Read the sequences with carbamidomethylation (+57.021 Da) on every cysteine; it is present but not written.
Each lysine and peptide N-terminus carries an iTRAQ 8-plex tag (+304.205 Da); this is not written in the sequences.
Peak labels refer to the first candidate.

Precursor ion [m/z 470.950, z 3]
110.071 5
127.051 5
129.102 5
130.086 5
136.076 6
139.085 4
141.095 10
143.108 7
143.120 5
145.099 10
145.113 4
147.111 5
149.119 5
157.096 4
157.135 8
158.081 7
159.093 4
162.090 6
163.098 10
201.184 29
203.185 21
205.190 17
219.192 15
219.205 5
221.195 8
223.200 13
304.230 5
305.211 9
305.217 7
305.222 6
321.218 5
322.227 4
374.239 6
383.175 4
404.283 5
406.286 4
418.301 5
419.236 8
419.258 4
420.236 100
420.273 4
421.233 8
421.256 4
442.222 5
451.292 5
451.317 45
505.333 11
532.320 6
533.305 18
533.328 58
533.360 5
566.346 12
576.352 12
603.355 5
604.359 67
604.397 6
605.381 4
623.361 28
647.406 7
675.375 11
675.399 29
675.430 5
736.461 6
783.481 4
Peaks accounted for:
451.317  y1 +K
566.346  y2 +D
623.361  y3 +G
736.461  y4 +L
420.236  b1 +D
533.328  b2 +L
604.359  b3 +A
675.399  b4 +A
505.333  a2
647.406  a4
305.211  tag ion
Putative peptide: DLAALGDK
ID confidence: confident
Runners-up: none in contention
Modified residues: only the fixed ones
Elemental formula: C48[13C]14H107N15[15N]2O19
Theoretical neutral mass: 1409.8340 Da
Share of listed intensity explained: 49%
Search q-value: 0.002
Protein: Spectrin alpha, non-erythrocytic 1 (SPTAN1, A0ABI8AFI9)
Organism: Felis catus
Residues the ladder does not order: none

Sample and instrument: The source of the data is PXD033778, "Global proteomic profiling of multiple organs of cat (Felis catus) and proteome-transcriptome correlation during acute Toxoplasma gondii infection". The sample analysed here came from Felis catus. Recorded for this sample: time: 7 days post-infection. Protein digestion was performed with trypsin. MS used: TripleTOF 5600.